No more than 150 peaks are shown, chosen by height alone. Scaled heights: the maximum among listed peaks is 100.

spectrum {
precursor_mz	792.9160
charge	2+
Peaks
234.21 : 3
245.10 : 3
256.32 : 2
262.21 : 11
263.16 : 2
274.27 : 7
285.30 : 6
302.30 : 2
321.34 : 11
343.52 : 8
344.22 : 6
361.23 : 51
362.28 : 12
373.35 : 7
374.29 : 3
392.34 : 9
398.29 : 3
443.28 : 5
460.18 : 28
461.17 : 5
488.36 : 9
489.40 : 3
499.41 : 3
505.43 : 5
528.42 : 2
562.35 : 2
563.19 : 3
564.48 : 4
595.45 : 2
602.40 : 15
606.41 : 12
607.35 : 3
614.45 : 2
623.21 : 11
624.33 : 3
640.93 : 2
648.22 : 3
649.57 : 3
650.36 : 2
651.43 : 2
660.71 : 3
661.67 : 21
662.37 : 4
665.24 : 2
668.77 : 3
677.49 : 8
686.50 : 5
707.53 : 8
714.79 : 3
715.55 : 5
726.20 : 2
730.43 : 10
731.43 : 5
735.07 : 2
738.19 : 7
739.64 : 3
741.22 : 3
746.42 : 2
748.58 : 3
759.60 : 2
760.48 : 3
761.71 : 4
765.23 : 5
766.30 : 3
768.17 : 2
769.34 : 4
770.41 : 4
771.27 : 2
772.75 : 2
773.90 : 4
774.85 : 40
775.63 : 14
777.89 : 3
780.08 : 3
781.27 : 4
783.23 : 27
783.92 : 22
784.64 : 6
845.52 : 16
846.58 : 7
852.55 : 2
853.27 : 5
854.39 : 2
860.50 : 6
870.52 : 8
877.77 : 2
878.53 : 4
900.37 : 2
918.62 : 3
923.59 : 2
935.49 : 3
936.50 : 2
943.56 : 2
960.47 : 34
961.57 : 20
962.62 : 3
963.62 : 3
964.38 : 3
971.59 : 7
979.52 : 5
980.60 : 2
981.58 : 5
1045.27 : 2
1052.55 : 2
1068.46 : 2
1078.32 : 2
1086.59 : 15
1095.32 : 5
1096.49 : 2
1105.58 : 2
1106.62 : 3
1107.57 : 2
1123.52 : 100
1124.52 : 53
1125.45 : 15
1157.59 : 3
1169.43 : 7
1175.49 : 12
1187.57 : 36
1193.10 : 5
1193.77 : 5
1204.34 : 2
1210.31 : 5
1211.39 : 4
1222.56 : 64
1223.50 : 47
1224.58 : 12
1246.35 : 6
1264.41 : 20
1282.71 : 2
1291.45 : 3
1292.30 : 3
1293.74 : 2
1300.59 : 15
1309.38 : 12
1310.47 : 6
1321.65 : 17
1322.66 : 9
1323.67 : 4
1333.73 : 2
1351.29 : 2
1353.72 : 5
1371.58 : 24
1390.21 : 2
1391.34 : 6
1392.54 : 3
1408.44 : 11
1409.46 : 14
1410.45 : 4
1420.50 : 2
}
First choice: NVALTDTYTTIASSK (fairly confident)
Modifications: none | Elemental formula: C68H113N17O26 | Theoretical neutral mass: 1583.8043 Da | Explained intensity: 19% | Cleavages seen: 11 of 14 | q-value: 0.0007
Peak annotations: 234.21 -> y2, 321.34 -> y3, 392.34 -> y4, 398.29 -> b4, 488.36 -> y5-NH3, 489.40 -> y5-NH3 iso1, 606.41 -> y6, 607.35 -> y6 iso1, 677.49 -> y13-H2O++, 707.53 -> y7, 783.92 -> p-H2O++, 870.52 -> y8, 971.59 -> y9, 979.52 -> b9, 980.60 -> b9 iso1, 1068.46 -> y10-H2O, 1086.59 -> y10, 1175.49 -> b11-H2O, 1187.57 -> y11, 1264.41 -> b12, 1300.59 -> y12, 1353.72 -> y13-H2O, 1371.58 -> y13

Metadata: The study covers Bathymodiolus thermophilus and Bathymodiolus azoricus. Sample conditions: material: gill tissue. The digest was prepared with trypsin. Fragment tolerance: 0.5 m/z.